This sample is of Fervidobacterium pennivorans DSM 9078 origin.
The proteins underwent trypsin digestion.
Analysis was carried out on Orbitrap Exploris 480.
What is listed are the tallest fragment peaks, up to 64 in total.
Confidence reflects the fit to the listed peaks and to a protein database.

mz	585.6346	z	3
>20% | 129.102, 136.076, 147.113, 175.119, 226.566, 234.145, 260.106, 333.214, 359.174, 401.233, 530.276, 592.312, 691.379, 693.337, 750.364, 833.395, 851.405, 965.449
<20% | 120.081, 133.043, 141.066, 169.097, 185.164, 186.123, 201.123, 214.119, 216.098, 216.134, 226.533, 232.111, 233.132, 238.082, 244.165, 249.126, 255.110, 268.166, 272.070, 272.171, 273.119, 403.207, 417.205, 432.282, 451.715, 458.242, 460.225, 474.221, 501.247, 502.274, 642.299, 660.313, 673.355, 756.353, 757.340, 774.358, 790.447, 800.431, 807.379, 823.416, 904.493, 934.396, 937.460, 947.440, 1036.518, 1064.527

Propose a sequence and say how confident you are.
RMIEYGTNVVC(cam)VVSK
Probability correct: 0.99

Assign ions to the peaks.
* 691.379 = y6
* 592.312 = y5
* 530.276 = b4
* 136.076 = Y immonium
* 965.449 = b8
* 359.174 = internal-VVC(cam)
* 750.364 = b6
* 260.106 = internal-VC(cam)
* 234.145 = y2
* 129.102 = y1-H2O
* 693.337 = b5
* 333.214 = y3
* 147.113 = y1
* 851.405 = b7
* 833.395 = b7-H2O
* 401.233 = b3
* 432.282 = y4
* 904.493 = y8
* 790.447 = y7
* 186.123 = internal-NV-CO
* 133.043 = C(cam) immonium
* 937.460 = a8
* 255.110 = internal-GTN-H2O
* 273.119 = internal-GTN
* 947.440 = b8-H2O
* 474.221 = b8-H2O++
* 232.111 = internal-VC(cam)-CO
* 823.416 = a7
* 214.119 = internal-NV
* 458.242 = internal-VVC(cam)V
* 201.123 = b3++
* 1036.518 = a9
* 1064.527 = b9
* 216.134 = y2-H2O
* 417.205 = b7-H2O++
* 216.098 = internal-TN